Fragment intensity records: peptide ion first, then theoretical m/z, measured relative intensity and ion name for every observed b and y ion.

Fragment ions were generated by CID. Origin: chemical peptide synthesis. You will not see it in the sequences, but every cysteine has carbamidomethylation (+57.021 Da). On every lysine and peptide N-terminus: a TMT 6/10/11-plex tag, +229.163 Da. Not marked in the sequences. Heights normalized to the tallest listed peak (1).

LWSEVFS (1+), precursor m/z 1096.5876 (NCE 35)
343.254, 0.060 <b_1>
529.334, 0.120 <b_2>
616.366, 0.110 <b_3>
745.408, 0.800 <b_4>
844.477, 1.000 <b_5>
991.545, 0.750 <b_6>

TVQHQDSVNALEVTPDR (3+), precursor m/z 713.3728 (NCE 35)
331.218, 0.020 <b_1>
348.206, 0.060 <b_4²⁺>
387.199, 0.130 <y_3>
412.235, 0.210 <b_5²⁺>
415.224, 0.020 <y_7²⁺>
430.286, 0.030 <b_2>
469.748, 0.360 <b_6²⁺>
488.246, 0.250 <y_4>
513.264, 0.190 <b_7²⁺>
557.299, 0.010 <y_10²⁺>
558.345, 0.150 <b_3>
562.799, 0.100 <b_8²⁺>
587.315, 0.250 <y_5>
600.815, 0.010 <y_11²⁺>
619.820, 0.330 <b_9²⁺>
655.339, 1.000 <b_10²⁺>
695.404, 0.190 <b_4>
776.402, 0.490 <b_12²⁺>
790.887, 0.040 <y_14²⁺>
823.462, 0.030 <b_5>
825.936, 0.310 <b_13²⁺>
829.441, 0.290 <y_7>
854.916, 0.020 <y_15²⁺>
876.460, 0.160 <b_14²⁺>
900.479, 0.140 <y_8>
938.489, 0.020 <b_6>
982.500, 0.080 <b_16²⁺>
1014.521, 0.270 <y_9>
1025.521, 0.010 <b_7>
1113.590, 0.040 <y_10>
1124.590, 0.030 <b_8>
1200.622, 0.050 <y_11>
1315.649, 0.080 <y_12>
1443.707, 0.010 <y_13>

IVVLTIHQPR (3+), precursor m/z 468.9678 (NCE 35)
175.119, 0.030 <y_1>
269.148, 0.440 <y_4²⁺>
272.172, 0.170 <y_2>
325.690, 0.120 <y_5²⁺>
343.254, 0.030 <b_1>
376.214, 0.120 <y_6²⁺>
400.230, 0.390 <y_3>
432.756, 0.100 <y_7²⁺>
442.323, 0.120 <b_2>
482.290, 0.020 <y_8²⁺>
503.337, 0.200 <b_7²⁺>
531.825, 0.020 <y_9²⁺>
537.289, 1.000 <y_4>
541.391, 0.340 <b_3>
567.366, 0.220 <b_8²⁺>
650.373, 0.210 <y_5>
654.475, 0.270 <b_4>
751.421, 0.170 <y_6>
755.523, 0.310 <b_5>
864.505, 0.020 <y_7>
868.607, 0.080 <b_6>

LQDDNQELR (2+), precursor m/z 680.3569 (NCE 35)
288.203, 0.200 <y_2>
343.254, 0.190 <b_1>
417.246, 0.020 <y_3>
471.313, 0.190 <b_2>
545.304, 0.050 <y_4>
586.340, 0.930 <b_3>
659.347, 1.000 <y_5>
701.367, 0.920 <b_4>
774.374, 0.860 <y_6>
815.410, 0.100 <b_5>
889.401, 0.110 <y_7>
943.468, 0.090 <b_6>
1017.460, 0.200 <y_8>
1072.511, 0.380 <b_7>
1185.595, 0.270 <b_8>

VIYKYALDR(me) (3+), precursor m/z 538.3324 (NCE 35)
189.135, 0.220 <y_1>
329.239, 0.080 <b_1>
417.246, 0.020 <y_3>
442.323, 0.050 <b_2>
481.826, 0.090 <b_4²⁺>
488.283, 0.020 <y_4>
504.806, 0.030 <y_6²⁺>
563.357, 0.070 <b_5²⁺>
586.337, 0.080 <y_7²⁺>
598.876, 0.110 <b_6²⁺>
605.386, 0.020 <b_3>
642.879, 0.240 <y_8²⁺>
651.346, 0.030 <y_5>
655.418, 0.090 <b_7²⁺>
712.931, 1.000 <b_8²⁺>

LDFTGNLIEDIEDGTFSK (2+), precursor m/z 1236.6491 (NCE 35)
376.276, 0.050 <y_1>
458.281, 0.240 <b_2>
463.308, 0.090 <y_2>
605.350, 0.070 <b_3>
610.376, 0.150 <y_3>
706.397, 0.070 <b_4>
711.424, 0.030 <y_4>
763.419, 0.020 <b_5>
768.445, 1.000 <y_5>
877.462, 0.220 <b_6>
883.472, 0.180 <y_6>
990.546, 0.320 <b_7>
1012.515, 0.160 <y_7>
1103.630, 0.320 <b_8>
1125.599, 0.460 <y_8>
1347.699, 0.540 <b_10>
1369.668, 0.310 <y_10>
1460.783, 0.070 <b_11>
1482.753, 0.200 <y_11>
1589.826, 0.140 <b_12>
1595.837, 0.060 <y_12>
1704.853, 0.700 <b_13>
1709.880, 0.040 <y_13>
1761.874, 0.010 <b_14>
1766.901, 0.070 <y_14>
1862.922, 0.030 <b_15>
1867.949, 0.050 <y_15>

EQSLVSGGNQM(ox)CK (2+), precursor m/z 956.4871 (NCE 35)
487.271, 0.200 <b_2>
574.303, 0.200 <b_3>
687.387, 0.600 <b_4>
786.456, 1.000 <b_5>
873.488, 0.400 <b_6>
1039.486, 0.200 <y_7>
1126.518, 0.800 <y_8>
1225.587, 0.400 <y_9>

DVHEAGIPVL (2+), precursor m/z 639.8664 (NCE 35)
328.223, 0.350 <y_3>
345.197, 0.060 <b_1>
391.206, 0.020 <b_5²⁺>
419.716, 0.220 <b_6²⁺>
441.307, 0.010 <y_4>
444.266, 0.010 <b_2>
467.771, 0.010 <y_9²⁺>
476.258, 0.270 <b_7²⁺>
524.785, 0.100 <b_8²⁺>
574.319, 0.430 <b_9²⁺>
581.324, 0.030 <b_3>
710.367, 0.030 <b_4>
781.404, 0.040 <b_5>
838.426, 0.040 <b_6>
934.536, 0.020 <y_9>
951.510, 1.000 <b_7>
1048.562, 0.010 <b_8>

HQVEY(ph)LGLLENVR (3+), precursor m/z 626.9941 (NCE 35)
248.147, 0.030 <b_2²⁺>
274.187, 0.030 <y_2>
297.682, 0.030 <b_3²⁺>
315.682, 0.010 <y_5²⁺>
362.203, 0.120 <b_4²⁺>
367.229, 0.040 <b_1>
372.224, 0.020 <y_6²⁺>
388.230, 0.140 <y_3>
457.277, 0.030 <y_8²⁺>
483.718, 0.870 <b_5²⁺>
495.288, 0.050 <b_2>
517.273, 0.430 <y_4>
540.260, 0.220 <b_6²⁺>
568.771, 1.000 <b_7²⁺>
578.792, 0.040 <y_9²⁺>
594.356, 0.190 <b_3>
630.357, 0.020 <y_5>
643.313, 0.040 <y_10²⁺>
681.855, 0.180 <b_9²⁺>
692.847, 0.010 <y_11²⁺>
723.399, 0.050 <b_4>
743.441, 0.180 <y_6>
746.376, 0.120 <b_10²⁺>
756.877, 0.020 <y_12²⁺>
800.462, 0.510 <y_7>
803.397, 0.070 <b_11²⁺>
852.932, 0.100 <b_12²⁺>
913.547, 0.080 <y_8>
966.428, 0.040 <b_5>
1079.512, 0.030 <b_6>
1136.534, 0.040 <b_7>
1156.576, 0.030 <y_9>
1249.618, 0.020 <b_8>

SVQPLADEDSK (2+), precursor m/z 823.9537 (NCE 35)
317.202, 0.170 <b_1>
376.276, 0.070 <y_1>
416.271, 0.280 <b_2>
463.308, 0.950 <y_2>
544.329, 0.790 <b_3>
552.293, 0.030 <y_8²⁺>
578.335, 0.130 <y_3>
641.382, 0.050 <b_4>
707.377, 0.500 <y_4>
754.466, 0.200 <b_5>
825.503, 0.010 <b_6>
893.441, 0.170 <y_6>
940.530, 0.450 <b_7>
1006.525, 0.060 <y_7>
1069.573, 0.090 <b_8>
1103.578, 1.000 <y_8>
1184.600, 0.700 <b_9>
1231.637, 0.100 <y_9>
1271.632, 0.030 <b_10>
1330.705, 0.090 <y_10>

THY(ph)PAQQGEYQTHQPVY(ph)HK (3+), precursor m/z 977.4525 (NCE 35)
331.218, 0.030 <b_1>
376.276, 0.170 <y_1>
404.683, 0.030 <b_4²⁺>
428.220, 0.030 <y_4²⁺>
440.202, 0.020 <b_5²⁺>
468.277, 0.070 <b_2>
476.746, 0.020 <y_5²⁺>
504.231, 0.030 <b_6²⁺>
513.335, 0.100 <y_2>
568.260, 0.040 <b_7²⁺>
596.771, 0.020 <b_8²⁺>
609.305, 0.120 <y_7²⁺>
659.829, 0.140 <y_8²⁺>
661.292, 0.090 <b_9²⁺>
711.306, 0.180 <b_3>
723.858, 0.040 <y_9²⁺>
742.824, 0.070 <b_10²⁺>
756.364, 0.130 <y_3>
805.390, 0.490 <y_10²⁺>
806.853, 0.160 <b_11²⁺>
808.359, 0.130 <b_4>
855.433, 0.150 <y_4>
857.377, 0.070 <b_12²⁺>
869.911, 0.280 <y_11²⁺>
879.396, 0.290 <b_5>
898.422, 0.280 <y_12²⁺>
925.907, 0.400 <b_13²⁺>
952.485, 1.000 <y_5>
962.451, 0.160 <y_13²⁺>
989.936, 0.360 <b_14²⁺>
1007.455, 0.060 <b_6>
1038.462, 0.010 <b_15²⁺>
1061.999, 0.110 <y_15²⁺>
1080.544, 0.040 <y_6>
1087.997, 0.070 <b_16²⁺>
1110.526, 0.280 <y_16²⁺>
1135.514, 0.140 <b_7>
1192.535, 0.050 <b_8>
1209.511, 0.100 <b_17²⁺>
1217.603, 0.080 <y_7>
1278.041, 0.070 <b_18²⁺>
1300.570, 0.100 <y_18²⁺>
1318.651, 0.040 <y_8>
1321.578, 0.230 <b_9>
1446.709, 0.010 <y_9>
1484.641, 0.020 <b_10>
1609.773, 0.010 <y_10>
1795.837, 0.020 <y_12>
1850.806, 0.020 <b_13>

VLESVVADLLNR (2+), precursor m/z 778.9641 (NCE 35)
289.162, 0.010 <y_2>
329.239, 0.180 <b_1>
402.246, 0.020 <y_3>
442.323, 0.150 <b_2>
515.330, 1.000 <y_4>
571.365, 0.250 <b_3>
630.357, 0.080 <y_5>
658.397, 0.140 <b_4>
701.394, 0.100 <y_6>
757.466, 0.260 <b_5>
800.462, 0.130 <y_7>
856.534, 0.180 <b_6>
899.531, 0.080 <y_8>
927.571, 0.100 <b_7>
986.563, 0.250 <y_9>
1042.598, 0.840 <b_8>
1115.605, 0.180 <y_10>
1155.682, 0.080 <b_9>
1228.690, 0.340 <y_11>
1268.766, 0.050 <b_10>
1382.809, 0.060 <b_11>

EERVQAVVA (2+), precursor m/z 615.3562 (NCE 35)
189.123, 0.010 <y_2>
359.213, 0.050 <b_1>
372.216, 0.020 <b_4²⁺>
436.253, 0.080 <y_8²⁺>
471.764, 0.240 <b_6²⁺>
488.255, 0.050 <b_2>
521.298, 0.950 <b_7²⁺>
570.832, 1.000 <b_8²⁺>
644.357, 0.020 <b_3>
742.457, 0.050 <y_7>
743.425, 0.030 <b_4>
871.484, 0.090 <b_5>
942.521, 0.030 <b_6>
1041.589, 0.110 <b_7>

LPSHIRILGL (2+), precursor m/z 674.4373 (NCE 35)
342.742, 0.020 <y_6²⁺>
343.254, 0.330 <b_1>
389.245, 0.020 <b_5²⁺>
411.271, 0.010 <y_7²⁺>
467.295, 0.150 <b_6²⁺>
503.314, 0.040 <y_9²⁺>
523.837, 0.040 <b_7²⁺>
527.339, 0.030 <b_3>
571.393, 0.050 <y_5>
580.379, 0.150 <b_8²⁺>
608.890, 0.100 <b_9²⁺>
664.398, 0.040 <b_4>
684.477, 0.030 <y_6>
777.482, 0.040 <b_5>
821.536, 0.030 <y_7>
908.568, 0.020 <y_8>
1005.620, 1.000 <y_9>